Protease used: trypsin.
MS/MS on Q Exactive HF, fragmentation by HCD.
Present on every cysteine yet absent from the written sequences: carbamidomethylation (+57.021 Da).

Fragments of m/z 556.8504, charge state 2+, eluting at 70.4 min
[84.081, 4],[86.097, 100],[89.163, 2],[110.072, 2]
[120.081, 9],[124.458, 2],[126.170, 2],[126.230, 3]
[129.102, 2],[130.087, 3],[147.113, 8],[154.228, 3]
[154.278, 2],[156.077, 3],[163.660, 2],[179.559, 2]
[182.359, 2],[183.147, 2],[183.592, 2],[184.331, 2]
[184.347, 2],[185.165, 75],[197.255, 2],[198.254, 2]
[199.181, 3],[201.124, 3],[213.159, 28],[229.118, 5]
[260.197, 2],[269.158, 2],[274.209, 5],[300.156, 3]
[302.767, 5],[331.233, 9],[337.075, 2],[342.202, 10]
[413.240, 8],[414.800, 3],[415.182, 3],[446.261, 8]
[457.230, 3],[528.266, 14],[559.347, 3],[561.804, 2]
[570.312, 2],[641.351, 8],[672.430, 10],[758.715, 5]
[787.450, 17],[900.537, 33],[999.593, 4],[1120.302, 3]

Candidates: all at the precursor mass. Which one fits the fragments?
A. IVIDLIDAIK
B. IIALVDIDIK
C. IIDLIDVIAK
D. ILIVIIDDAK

The answer is IVIDLIDAIK, option A. Count of matched b and y ions: 9 for A, 3 for B, 4 for C and 2 for D.

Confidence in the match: very high
Identified fragments: 84.081 -> Imm-K-NH3, 86.097 -> Imm-L/I, 129.102 -> y1-H2O+, 130.087 -> y1-NH3+, 147.113 -> y1+, 185.165 -> a2+, 201.124 -> internal ID-CO, 213.159 -> b2+, 229.118 -> internal ID, 260.197 -> y2+, 300.156 -> internal IDA, 331.233 -> y3+, 342.202 -> internal IDL, 413.240 -> internal LIDA, 446.261 -> y4+, 457.230 -> internal DLID, 559.347 -> y5+, 672.430 -> y6+, 787.450 -> y7+, 900.537 -> y8+